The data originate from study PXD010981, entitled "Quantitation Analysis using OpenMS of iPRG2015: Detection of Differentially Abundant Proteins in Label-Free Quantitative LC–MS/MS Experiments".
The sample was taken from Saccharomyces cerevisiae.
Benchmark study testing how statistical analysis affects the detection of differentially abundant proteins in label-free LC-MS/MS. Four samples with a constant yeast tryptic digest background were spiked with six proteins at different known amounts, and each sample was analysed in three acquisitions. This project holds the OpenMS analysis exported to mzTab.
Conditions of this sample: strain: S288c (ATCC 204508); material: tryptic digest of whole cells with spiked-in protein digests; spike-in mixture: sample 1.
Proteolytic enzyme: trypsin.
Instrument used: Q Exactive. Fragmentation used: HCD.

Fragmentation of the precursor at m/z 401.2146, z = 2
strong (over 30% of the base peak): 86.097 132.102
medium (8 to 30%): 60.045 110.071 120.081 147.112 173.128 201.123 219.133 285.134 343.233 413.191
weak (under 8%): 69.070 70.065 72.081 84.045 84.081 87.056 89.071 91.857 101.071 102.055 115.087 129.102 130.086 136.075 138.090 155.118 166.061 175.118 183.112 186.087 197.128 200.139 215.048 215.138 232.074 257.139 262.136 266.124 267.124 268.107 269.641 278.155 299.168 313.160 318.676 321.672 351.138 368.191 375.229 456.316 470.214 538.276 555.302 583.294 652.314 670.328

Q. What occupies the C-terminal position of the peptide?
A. L/I, leucine or isoleucine.

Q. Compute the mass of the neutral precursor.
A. Applying (m/z − 1.00728) × 2 yields 800.415 Da.

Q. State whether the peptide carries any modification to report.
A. No modification to report.

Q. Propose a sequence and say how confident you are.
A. FHQGLSI, 0.98

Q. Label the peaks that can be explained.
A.
132.102 y1+
219.133 y2+
285.134 b2+
413.191 b3+
470.214 b4+
583.294 b5+
670.328 b6+
201.123 y2-H2O+
318.676 y6-H2O++
267.124 b2-H2O+
652.314 b6-H2O+
257.139 a2+
555.302 a5+
186.087 internal-QG
266.124 internal-HQ
299.168 internal-QGL
60.045 S immonium
84.045 Q-NH3 immonium
86.097 L/I immonium
101.071 Q immonium
110.071 H immonium
120.081 F immonium

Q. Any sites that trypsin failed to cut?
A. No missed sites.

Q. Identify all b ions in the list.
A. b2, b3, b4, b5 and b6.